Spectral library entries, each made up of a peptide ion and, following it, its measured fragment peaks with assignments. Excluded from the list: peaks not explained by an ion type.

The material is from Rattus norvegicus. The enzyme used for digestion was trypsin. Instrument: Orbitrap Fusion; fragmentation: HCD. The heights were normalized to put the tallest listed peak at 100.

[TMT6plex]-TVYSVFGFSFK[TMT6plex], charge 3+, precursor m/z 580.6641
BEGIN PEAKS
120.081|80 Imm-F,
230.170|75 cleaved tag,
376.276|100 y1,
430.287|18 b2,
523.345|26 y2,
593.350|22 b3,
610.377|31 y3,
662.372|27 b4-H2O,
680.382|53 b4,
761.440|10 b5-H2O,
779.450|21 b5,
814.463|12 y5,
983.540|9 b7
END PEAKS
Match probability: 0.99

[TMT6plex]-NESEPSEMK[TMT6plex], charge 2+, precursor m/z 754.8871
BEGIN PEAKS
230.170|100 cleaved tag,
296.124|8 SEP-H2O internal,
314.135|8 SEP internal,
316.218|15 a1,
344.214|31 b1,
376.276|25 y1,
445.261|29 a2,
473.257|42 b2,
507.317|23 y2,
532.294|14 a3,
560.289|31 b3,
636.359|9 y3,
661.337|34 a4,
671.320|5 b4-H2O,
689.331|39 b4,
723.393|7 y4,
746.375|6 parent-NH3++,
786.385|4 b5,
820.445|41 y5,
873.417|6 b6,
974.465|7 a7,
1002.458|9 b7,
1036.519|7 y7
END PEAKS
Match probability: 0.99